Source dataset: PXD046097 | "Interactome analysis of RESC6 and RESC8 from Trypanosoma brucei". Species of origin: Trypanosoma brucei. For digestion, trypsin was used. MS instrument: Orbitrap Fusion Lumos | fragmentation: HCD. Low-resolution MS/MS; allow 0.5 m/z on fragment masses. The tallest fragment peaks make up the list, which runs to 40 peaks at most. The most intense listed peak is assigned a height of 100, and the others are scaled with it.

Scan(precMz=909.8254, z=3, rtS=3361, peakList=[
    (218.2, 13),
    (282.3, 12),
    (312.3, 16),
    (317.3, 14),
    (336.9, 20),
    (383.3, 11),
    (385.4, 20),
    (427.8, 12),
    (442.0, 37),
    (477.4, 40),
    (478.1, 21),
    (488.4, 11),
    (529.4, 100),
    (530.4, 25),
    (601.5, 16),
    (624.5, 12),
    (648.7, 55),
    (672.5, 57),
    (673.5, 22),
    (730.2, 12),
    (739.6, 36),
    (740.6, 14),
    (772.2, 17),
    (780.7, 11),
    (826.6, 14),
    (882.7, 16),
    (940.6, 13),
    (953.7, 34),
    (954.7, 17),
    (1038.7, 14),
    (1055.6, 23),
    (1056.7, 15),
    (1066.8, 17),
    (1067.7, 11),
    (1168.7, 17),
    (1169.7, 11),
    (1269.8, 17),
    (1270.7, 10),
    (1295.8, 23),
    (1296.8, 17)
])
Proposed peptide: RPPHLAPLALNDYTLDNSPIPDVAK (prob. 99%)
Elemental formula: C123H195N33O37 | Precursor mass error: +5.6 ppm | Share of listed intensity explained: 90% | Protein's organism: Trypanosoma brucei | Residues the ladder does not order: R1-H4, N11-D12, P19-I20, P21-D22, A24-K25
Peak assignments:
y2: 218.2
y3: 317.3
b6^2: 336.9
b7^2: 385.4
b8^2: 442.0
b9^2: 477.4
b4: 488.4
y5: 529.4
y5 isotope: 530.4
b5: 601.5
y6-H2O: 624.5
b12^2: 648.7
b6: 672.5
b6 isotope: 673.5
b13^2: 730.2
y7: 739.6
y7 isotope: 740.6
b14^2: 780.7
y8: 826.6
b8: 882.7
y9: 940.6
b9: 953.7
b9 isotope: 954.7
a10: 1038.7
y10: 1055.6
y10 isotope: 1056.7
b10: 1066.8
b10 isotope: 1067.7
y11: 1168.7
y11 isotope: 1169.7
y12: 1269.8
y12 isotope: 1270.7
b12: 1295.8
b12 isotope: 1296.8